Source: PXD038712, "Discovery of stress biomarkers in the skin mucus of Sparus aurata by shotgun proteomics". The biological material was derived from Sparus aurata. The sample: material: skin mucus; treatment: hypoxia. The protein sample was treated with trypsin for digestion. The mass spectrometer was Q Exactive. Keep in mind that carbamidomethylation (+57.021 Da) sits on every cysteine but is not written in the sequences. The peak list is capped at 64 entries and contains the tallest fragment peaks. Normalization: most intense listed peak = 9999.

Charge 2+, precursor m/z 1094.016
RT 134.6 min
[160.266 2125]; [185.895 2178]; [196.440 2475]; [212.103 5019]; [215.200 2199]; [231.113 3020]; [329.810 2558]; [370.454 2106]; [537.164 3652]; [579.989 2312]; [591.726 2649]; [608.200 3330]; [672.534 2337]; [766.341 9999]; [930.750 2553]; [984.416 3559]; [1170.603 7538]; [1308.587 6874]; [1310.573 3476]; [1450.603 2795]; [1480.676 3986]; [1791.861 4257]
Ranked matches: {"FTM[+15.9949]PTITAPNISMPEMDFK": "fairly high"}
Modified residues: oxidation on M3; Monoisotopic mass: 2186.0098 Da; Bonds covered: 5 of 18; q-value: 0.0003; Protein: AHNAK nucleoprotein (AHNAK, A0A671VWS5); Species: Sparus aurata; Measured neutral mass: 2186.017 Da
Identified fragments:
[160.266 2125] "none"; [185.895 2178] "none"; [196.440 2475] "none"; [212.103 5019] "none"; [215.200 2199] "none"; [231.113 3020] "b2-H2O"; [329.810 2558] "none"; [370.454 2106] "none"; [537.164 3652] "none"; [579.989 2312] "none"; [591.726 2649] "none"; [608.200 3330] "none"; [672.534 2337] "none"; [766.341 9999] "y6"; [930.750 2553] "none"; [984.416 3559] "y8"; [1170.603 7538] "none"; [1308.587 6874] "y11"; [1310.573 3476] "none"; [1450.603 2795] "none"; [1480.676 3986] "y13"; [1791.861 4257] "y16"